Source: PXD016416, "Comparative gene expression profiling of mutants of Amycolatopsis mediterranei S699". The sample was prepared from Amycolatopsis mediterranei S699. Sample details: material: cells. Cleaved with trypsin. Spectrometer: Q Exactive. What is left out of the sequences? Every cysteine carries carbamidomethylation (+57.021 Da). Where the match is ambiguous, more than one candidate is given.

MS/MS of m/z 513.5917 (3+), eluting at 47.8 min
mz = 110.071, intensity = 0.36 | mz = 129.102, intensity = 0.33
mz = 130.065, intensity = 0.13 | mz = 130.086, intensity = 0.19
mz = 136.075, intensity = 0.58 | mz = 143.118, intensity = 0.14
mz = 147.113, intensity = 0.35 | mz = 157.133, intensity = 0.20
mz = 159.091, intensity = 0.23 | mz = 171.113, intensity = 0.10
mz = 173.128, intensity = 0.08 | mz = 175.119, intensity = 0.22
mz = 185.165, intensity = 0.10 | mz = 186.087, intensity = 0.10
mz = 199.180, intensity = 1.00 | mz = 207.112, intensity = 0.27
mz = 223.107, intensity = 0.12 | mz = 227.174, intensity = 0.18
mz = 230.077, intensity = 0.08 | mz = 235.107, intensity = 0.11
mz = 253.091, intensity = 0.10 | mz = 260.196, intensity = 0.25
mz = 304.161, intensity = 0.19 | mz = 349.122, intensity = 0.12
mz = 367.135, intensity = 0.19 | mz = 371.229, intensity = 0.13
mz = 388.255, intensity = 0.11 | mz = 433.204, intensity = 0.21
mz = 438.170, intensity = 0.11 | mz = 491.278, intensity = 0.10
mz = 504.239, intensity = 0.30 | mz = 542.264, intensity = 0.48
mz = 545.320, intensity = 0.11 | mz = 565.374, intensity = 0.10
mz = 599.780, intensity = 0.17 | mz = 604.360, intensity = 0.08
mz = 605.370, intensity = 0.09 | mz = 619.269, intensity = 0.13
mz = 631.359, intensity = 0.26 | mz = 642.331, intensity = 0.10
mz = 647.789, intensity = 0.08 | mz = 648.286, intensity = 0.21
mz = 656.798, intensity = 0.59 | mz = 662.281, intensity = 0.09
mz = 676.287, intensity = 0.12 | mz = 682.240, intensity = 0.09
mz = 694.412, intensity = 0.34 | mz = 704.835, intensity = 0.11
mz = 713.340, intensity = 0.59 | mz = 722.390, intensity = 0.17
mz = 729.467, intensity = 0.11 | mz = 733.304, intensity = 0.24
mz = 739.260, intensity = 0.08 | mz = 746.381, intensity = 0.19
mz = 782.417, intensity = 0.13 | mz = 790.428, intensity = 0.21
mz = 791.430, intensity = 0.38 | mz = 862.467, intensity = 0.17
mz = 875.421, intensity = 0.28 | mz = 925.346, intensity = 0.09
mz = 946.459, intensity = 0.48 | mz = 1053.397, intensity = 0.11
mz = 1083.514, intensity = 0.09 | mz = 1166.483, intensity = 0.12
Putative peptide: LLNDHAEDGWQLK (0.99)
Modifications: none
Elemental formula: C68H103N19O22
Calculated mass: 1537.7525 Da
Share of listed intensity explained: 53%
Backbone bonds with an ion: 11 of 12
Protein's organism: Amycolatopsis mediterranei
Residues whose order the peaks leave open: G9-W10
Peak labels:
mz = 110.071, intensity = 0.36, id = immonium H | mz = 129.102, intensity = 0.33, id = y1-H2O
mz = 130.065, intensity = 0.13, id = n/a | mz = 130.086, intensity = 0.19, id = y1-NH3
mz = 136.075, intensity = 0.58, id = n/a | mz = 143.118, intensity = 0.14, id = n/a
mz = 147.113, intensity = 0.35, id = y1 | mz = 157.133, intensity = 0.20, id = n/a
mz = 159.091, intensity = 0.23, id = immonium W | mz = 171.113, intensity = 0.10, id = n/a
mz = 173.128, intensity = 0.08, id = n/a | mz = 175.119, intensity = 0.22, id = n/a
mz = 185.165, intensity = 0.10, id = n/a | mz = 186.087, intensity = 0.10, id = n/a
mz = 199.180, intensity = 1.00, id = a2 | mz = 207.112, intensity = 0.27, id = n/a
mz = 223.107, intensity = 0.12, id = n/a | mz = 227.174, intensity = 0.18, id = b2
mz = 230.077, intensity = 0.08, id = internal-ND | mz = 235.107, intensity = 0.11, id = n/a
mz = 253.091, intensity = 0.10, id = internal-DH | mz = 260.196, intensity = 0.25, id = y2
mz = 304.161, intensity = 0.19, id = n/a | mz = 349.122, intensity = 0.12, id = n/a
mz = 367.135, intensity = 0.19, id = internal-NDH | mz = 371.229, intensity = 0.13, id = y3-NH3
mz = 388.255, intensity = 0.11, id = y3 | mz = 433.204, intensity = 0.21, id = n/a
mz = 438.170, intensity = 0.11, id = internal-NDHA | mz = 491.278, intensity = 0.10, id = n/a
mz = 504.239, intensity = 0.30, id = n/a | mz = 542.264, intensity = 0.48, id = y9^2
mz = 545.320, intensity = 0.11, id = n/a | mz = 565.374, intensity = 0.10, id = n/a
mz = 599.780, intensity = 0.17, id = y10^2 | mz = 604.360, intensity = 0.08, id = n/a
mz = 605.370, intensity = 0.09, id = n/a | mz = 619.269, intensity = 0.13, id = n/a
mz = 631.359, intensity = 0.26, id = y5 | mz = 642.331, intensity = 0.10, id = n/a
mz = 647.789, intensity = 0.08, id = y11-H2O^2 | mz = 648.286, intensity = 0.21, id = y11-NH3^2
mz = 656.798, intensity = 0.59, id = y11^2 | mz = 662.281, intensity = 0.09, id = n/a
mz = 676.287, intensity = 0.12, id = n/a | mz = 682.240, intensity = 0.09, id = n/a
mz = 694.412, intensity = 0.34, id = n/a | mz = 704.835, intensity = 0.11, id = n/a
mz = 713.340, intensity = 0.59, id = y12^2 | mz = 722.390, intensity = 0.17, id = n/a
mz = 729.467, intensity = 0.11, id = n/a | mz = 733.304, intensity = 0.24, id = n/a
mz = 739.260, intensity = 0.08, id = n/a | mz = 746.381, intensity = 0.19, id = y6
mz = 782.417, intensity = 0.13, id = n/a | mz = 790.428, intensity = 0.21, id = n/a
mz = 791.430, intensity = 0.38, id = n/a | mz = 862.467, intensity = 0.17, id = n/a
mz = 875.421, intensity = 0.28, id = y7 | mz = 925.346, intensity = 0.09, id = n/a
mz = 946.459, intensity = 0.48, id = y8 | mz = 1053.397, intensity = 0.11, id = n/a
mz = 1083.514, intensity = 0.09, id = y9 | mz = 1166.483, intensity = 0.12, id = n/a